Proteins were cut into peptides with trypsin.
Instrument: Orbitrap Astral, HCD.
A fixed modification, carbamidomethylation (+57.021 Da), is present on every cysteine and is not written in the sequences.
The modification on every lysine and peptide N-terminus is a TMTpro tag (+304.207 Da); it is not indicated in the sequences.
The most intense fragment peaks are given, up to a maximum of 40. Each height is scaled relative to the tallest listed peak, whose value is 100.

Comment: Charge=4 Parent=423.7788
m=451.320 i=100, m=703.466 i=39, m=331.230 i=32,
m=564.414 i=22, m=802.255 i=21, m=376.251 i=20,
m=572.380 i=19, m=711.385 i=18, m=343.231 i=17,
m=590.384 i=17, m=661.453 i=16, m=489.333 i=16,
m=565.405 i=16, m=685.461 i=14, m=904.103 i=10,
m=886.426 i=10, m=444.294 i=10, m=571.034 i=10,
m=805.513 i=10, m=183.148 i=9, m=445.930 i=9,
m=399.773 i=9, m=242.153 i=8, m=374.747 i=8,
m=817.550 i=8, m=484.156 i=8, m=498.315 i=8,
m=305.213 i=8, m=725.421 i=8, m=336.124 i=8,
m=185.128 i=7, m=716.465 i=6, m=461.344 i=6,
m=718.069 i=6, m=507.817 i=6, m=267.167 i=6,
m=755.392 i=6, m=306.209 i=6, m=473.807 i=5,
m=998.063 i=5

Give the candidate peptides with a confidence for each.
ALTLIAGSPLK (0.99)

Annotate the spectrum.
185.128 -> int. IA, 305.213 -> cleaved tag, 331.230 -> y3++, 374.747 -> y4++, 376.251 -> b1, 451.320 -> y1, 461.344 -> a2, 489.333 -> b2, 564.414 -> y2, 572.380 -> b3-H2O, 590.384 -> b3, 661.453 -> y3, 685.461 -> b4-H2O, 703.466 -> b4, 805.513 -> y5

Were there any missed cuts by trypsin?
Zero missed sites.

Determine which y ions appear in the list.
y1, y2, y3, y4 and y5.

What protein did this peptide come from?
Cullin-associated NEDD8-dissociated protein 1 (CAND1, Q86VP6), residues 631 to 641.